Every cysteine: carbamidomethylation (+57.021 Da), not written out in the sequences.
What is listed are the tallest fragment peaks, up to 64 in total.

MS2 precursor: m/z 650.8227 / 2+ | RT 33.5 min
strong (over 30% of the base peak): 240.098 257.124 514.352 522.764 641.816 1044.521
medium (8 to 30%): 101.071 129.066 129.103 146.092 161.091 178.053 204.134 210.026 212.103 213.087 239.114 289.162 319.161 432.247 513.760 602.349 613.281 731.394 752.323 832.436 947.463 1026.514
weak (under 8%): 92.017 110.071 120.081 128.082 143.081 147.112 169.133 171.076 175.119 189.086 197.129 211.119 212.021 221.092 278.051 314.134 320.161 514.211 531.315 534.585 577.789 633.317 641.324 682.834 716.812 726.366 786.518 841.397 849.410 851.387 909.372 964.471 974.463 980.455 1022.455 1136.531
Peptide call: QQPDTEAVLN(deam)GK
Estimated confidence: 99%
Elemental formula: C54H89N15O22; Calculated monoisotopic mass: 1299.6307 Da; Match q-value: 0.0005; From protein: Methylosome subunit pICln (CLNS1A, P54105); Residues: 19-30; Species: Homo sapiens; Measured neutral mass: 1299.631 Da; Order not fixed by the main ion series: none
Assignments: 101.07 (a1); 129.10 (y1-H2O); 147.11 (y1); 204.13 (y2); 213.09 (int PD); 239.11 (b2-H2O); 240.10 (b2-NH3); 257.12 (b2); 314.13 (int PDT); 319.16 (y3); 432.25 (y4); 513.76 (y10-H2O++); 514.21 (int PDTEA); 522.76 (y10++); 531.32 (y5); 577.79 (y11-H2O++); 602.35 (y6); 613.28 (int PDTEAV); 641.82 (parent-H2O++); 731.39 (y7); 752.32 (b7-H2O); 832.44 (y8); 851.39 (b8-H2O); 947.46 (y9); 964.47 (b9-H2O); 1026.51 (y10-H2O); 1044.52 (y10); 1136.53 (b11-H2O)

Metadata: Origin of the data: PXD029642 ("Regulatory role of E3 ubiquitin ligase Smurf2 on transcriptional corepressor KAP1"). The sample comes from Homo sapiens. The sample: strain: HEK293T; material: cells; genotype: FLAG-KAP1 overexpression. Cleaved with trypsin. Peptides were fragmented with HCD and the spectra were recorded on Q Exactive.